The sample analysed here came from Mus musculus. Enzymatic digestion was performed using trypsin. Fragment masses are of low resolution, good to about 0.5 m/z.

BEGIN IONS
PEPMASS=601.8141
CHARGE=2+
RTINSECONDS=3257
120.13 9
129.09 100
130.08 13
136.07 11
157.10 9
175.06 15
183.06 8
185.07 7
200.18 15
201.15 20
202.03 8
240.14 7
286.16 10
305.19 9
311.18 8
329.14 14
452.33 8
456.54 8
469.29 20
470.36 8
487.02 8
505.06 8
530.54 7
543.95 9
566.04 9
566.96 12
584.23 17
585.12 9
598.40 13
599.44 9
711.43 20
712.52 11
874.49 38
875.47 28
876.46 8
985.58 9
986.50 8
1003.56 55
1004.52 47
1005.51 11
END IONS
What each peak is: y1 +R = 175.06; y3 +FF = 469.29; y4 +E = 598.40; y5 +L = 711.43; y6 +Y = 874.49; y7 +E = 1003.56; b2 +AK = 200.18; b3 +E = 329.14; y1-H2O = 157.10; y2-NH3 = 305.19; y3-NH3 = 452.33; y7-H2O = 985.58; b2-NH3 = 183.06; b3-H2O = 311.18; imm F = 120.13; imm Y = 136.07; y3 isotope = 470.36; y5 isotope = 712.52
Peptide: AKEYLEFFR [confident]
PTMs: none | Calculated monoisotopic mass: 1201.6132 Da | Error: +0.4 ppm | Matched intensity: 44% | Backbone bonds with an ion: 6 of 8 | Precursor neutral mass: 1201.614 Da | Order not shown by the fragments: A1-K2